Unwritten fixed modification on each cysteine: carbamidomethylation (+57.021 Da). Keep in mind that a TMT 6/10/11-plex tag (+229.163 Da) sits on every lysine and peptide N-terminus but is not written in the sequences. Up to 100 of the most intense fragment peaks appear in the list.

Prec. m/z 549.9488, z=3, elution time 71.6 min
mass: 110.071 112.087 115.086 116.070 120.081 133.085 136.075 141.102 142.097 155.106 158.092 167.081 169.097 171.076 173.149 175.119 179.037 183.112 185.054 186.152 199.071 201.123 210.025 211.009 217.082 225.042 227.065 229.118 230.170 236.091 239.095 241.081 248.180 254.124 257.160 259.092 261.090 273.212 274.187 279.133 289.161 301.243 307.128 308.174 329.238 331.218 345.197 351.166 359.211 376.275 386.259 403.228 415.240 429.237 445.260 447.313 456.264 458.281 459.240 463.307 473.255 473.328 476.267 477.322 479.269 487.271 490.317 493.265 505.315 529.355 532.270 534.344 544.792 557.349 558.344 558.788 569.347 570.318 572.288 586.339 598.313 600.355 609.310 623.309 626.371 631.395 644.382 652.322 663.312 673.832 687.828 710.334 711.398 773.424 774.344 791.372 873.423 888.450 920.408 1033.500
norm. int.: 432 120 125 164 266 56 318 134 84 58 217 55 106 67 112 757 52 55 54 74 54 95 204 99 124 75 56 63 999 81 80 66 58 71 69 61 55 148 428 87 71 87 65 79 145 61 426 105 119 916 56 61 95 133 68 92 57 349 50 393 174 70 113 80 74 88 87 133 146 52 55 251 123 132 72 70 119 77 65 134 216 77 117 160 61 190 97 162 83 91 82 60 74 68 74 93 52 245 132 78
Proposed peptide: DNRIEQMEEVR (0.99)
Mods: only the fixed ones | Calculated mass: 1646.8249 Da | Mass error: -0.2 ppm | Bond coverage: 10 of 10 | Source protein: Nischarin (NISCH, Q9Y2I1) | Location: 386-396 | Taxon: Homo sapiens | Order not fixed by the main ion series: none
Explained peaks: 175.12: y1 +R, 274.19: y2 +V, 403.23: y3 +E, 532.27: y4 +E, 663.31: y5 +M, 791.37: y6 +Q, 920.41: y7 +E, 1033.50: y8 +I, 652.32: y10^2 +NR, 345.20: b1 +D, 459.24: b2 +N, 308.17: b3^2 +R, 429.24: b5^2 +IE, 493.27: b6^2 +Q, 558.79: b7^2 +M, 623.31: b8^2 +E, 687.83: b9^2 +E, 158.09: y1-NH3, 257.16: y2-NH3, 774.34: y6-NH3, 598.31: b3-NH3, 711.40: b4-NH3, 112.09: imm. R-NH3, 230.17: intact tag
Probably mixed in: VEVSEDEPASK [z=3] - 376.28: y1, 458.28: b2, 463.31: y2, 534.34: y3, 557.35: b3, 631.40: y4, 644.38: b4, 773.42: b5, 888.45: b6

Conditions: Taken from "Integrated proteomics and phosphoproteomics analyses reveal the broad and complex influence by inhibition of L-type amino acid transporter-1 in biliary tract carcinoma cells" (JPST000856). Species sampled: Homo sapiens. The sample: strain: KKU-055; material: biliary tract cancer cells; extract: whole proteome. The proteins were cleaved with trypsin. The spectra were recorded on Q Exactive.